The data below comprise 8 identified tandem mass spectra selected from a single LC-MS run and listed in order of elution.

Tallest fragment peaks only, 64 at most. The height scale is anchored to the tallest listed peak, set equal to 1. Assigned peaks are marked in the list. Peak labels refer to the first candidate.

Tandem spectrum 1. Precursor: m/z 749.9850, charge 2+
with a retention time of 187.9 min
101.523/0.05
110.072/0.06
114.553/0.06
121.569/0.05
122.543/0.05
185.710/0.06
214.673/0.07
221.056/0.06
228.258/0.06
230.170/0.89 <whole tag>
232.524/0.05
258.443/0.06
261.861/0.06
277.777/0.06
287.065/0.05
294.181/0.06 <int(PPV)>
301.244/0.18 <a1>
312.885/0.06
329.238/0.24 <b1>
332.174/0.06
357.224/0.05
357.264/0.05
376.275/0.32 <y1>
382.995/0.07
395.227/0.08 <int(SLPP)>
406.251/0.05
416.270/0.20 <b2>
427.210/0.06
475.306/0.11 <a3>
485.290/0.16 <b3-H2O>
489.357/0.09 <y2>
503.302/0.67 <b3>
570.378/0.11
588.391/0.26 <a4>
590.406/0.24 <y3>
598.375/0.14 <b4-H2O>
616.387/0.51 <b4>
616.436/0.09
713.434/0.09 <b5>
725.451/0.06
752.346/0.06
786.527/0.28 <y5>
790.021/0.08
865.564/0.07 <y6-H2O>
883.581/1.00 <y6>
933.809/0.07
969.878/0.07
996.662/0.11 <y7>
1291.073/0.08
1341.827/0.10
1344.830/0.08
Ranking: {"[TMT6plex]-VSSLPPVTLK[TMT6plex]": 0.99}

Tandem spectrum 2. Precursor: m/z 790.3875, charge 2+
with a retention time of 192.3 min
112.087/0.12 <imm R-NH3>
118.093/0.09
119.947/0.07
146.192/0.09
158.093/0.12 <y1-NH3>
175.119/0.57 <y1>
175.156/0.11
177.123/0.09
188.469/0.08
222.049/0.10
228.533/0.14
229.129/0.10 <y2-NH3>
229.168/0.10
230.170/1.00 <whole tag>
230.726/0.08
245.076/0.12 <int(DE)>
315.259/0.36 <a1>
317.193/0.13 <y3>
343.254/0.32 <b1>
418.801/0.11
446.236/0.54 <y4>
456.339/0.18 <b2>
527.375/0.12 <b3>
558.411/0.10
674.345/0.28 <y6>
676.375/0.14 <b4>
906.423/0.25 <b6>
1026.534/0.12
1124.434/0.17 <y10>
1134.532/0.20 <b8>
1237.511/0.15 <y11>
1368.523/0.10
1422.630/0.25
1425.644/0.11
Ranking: {"[TMT6plex]-ILAC[Methylthio]DDLDEAAR": 0.99}

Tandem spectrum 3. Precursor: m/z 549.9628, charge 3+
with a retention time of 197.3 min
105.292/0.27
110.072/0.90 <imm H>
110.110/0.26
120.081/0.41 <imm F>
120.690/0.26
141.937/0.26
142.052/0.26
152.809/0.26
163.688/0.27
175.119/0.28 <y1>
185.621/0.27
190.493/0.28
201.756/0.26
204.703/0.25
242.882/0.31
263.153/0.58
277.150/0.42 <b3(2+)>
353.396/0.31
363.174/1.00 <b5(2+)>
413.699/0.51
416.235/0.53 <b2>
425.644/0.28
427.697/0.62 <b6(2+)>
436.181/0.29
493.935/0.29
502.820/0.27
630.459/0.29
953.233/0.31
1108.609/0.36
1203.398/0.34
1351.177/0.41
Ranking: {"[TMT6plex]-ADHGDELLFVFR": 0.90}

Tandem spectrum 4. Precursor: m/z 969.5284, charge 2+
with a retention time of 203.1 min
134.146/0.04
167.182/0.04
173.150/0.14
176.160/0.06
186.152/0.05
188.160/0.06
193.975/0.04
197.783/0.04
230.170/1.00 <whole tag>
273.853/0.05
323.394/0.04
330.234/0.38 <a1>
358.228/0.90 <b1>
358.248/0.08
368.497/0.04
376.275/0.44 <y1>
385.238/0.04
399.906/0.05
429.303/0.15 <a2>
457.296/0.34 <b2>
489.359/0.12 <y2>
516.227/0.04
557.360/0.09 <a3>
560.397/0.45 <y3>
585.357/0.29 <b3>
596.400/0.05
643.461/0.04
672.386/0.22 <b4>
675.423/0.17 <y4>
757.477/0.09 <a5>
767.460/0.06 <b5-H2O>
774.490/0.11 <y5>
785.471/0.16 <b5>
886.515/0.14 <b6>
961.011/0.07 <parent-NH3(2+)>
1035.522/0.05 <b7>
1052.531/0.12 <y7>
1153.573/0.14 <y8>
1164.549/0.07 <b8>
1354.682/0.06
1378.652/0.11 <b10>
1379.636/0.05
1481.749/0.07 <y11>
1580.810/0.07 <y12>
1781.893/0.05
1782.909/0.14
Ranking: {"[TMT6plex]-QVQSLTC[Methylthio]EVDALK[TMT6plex]": 0.99}

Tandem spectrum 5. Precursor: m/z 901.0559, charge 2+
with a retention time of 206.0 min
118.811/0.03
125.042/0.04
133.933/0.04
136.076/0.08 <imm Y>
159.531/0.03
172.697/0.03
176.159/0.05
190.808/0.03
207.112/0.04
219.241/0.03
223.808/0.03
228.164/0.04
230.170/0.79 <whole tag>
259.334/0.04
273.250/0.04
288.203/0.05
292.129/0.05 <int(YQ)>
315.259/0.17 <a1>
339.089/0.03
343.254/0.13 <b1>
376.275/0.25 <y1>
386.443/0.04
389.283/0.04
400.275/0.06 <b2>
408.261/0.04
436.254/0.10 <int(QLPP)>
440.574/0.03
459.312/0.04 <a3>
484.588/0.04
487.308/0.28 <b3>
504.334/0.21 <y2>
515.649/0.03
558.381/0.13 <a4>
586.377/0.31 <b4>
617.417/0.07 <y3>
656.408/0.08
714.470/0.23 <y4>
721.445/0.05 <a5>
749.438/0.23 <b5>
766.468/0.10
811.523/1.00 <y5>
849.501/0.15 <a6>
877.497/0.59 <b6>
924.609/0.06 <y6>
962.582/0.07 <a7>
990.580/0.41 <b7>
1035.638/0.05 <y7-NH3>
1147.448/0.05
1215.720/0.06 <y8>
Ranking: {"[TMT6plex]-IGSVYQLPPLQK[TMT6plex]": 0.99}

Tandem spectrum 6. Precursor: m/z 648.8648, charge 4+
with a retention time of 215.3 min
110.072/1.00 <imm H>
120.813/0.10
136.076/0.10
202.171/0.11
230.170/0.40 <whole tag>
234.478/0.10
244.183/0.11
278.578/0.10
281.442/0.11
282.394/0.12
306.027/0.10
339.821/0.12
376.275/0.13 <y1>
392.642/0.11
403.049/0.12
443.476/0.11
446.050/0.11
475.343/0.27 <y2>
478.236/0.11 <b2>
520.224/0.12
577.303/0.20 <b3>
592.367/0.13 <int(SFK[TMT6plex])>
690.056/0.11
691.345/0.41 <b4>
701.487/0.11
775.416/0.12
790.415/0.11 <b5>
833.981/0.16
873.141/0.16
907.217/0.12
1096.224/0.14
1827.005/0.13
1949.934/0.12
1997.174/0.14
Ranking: {"[TMT6plex]-VC[Methylthio]VNVHSFK[TMT6plex]PEELMVK[TMT6plex]": 0.90}

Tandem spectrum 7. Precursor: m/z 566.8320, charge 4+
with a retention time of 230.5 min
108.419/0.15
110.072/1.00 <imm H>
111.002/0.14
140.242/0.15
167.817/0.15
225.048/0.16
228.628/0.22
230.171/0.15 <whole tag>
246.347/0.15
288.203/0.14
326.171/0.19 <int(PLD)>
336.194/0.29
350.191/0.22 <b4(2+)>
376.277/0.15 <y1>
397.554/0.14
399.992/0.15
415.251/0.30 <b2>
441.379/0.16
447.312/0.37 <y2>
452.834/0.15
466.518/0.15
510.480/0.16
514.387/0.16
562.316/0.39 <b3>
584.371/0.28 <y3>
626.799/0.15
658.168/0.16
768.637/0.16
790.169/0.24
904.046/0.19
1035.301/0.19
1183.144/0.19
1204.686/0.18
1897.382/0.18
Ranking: {"[TMT6plex]-GQFHLPLDMVTLVHAK[TMT6plex]": 0.90}

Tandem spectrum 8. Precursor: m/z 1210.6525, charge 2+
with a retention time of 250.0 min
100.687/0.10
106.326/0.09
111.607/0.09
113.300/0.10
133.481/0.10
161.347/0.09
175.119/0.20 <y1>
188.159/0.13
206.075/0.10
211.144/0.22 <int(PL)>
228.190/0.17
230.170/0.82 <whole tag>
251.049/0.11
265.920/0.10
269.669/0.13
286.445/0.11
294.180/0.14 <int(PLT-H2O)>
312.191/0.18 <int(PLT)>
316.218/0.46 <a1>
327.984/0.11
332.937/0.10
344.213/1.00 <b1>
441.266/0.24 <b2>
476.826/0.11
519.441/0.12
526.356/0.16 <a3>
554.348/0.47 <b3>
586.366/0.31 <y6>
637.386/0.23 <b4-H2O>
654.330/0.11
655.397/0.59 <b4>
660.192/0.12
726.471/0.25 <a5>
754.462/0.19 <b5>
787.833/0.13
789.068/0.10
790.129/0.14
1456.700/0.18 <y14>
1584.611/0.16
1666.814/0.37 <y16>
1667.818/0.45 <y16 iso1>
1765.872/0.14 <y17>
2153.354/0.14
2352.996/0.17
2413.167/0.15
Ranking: {"[TMT6plex]-NPLTVPLTGC[Methylthio]SFTVEGAGLLR": 0.90}

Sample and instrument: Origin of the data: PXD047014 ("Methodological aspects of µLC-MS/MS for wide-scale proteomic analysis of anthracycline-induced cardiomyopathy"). Material from Oryctolagus cuniculus was analysed. The sample: strain: New Zealand White; material: left ventricular myocardium; tmt channels: daunorubicin-treated and saline control, 3 animals each. Proteins were digested with trypsin. The mass spectrometer used was Q Exactive, with HCD as the fragmentation method.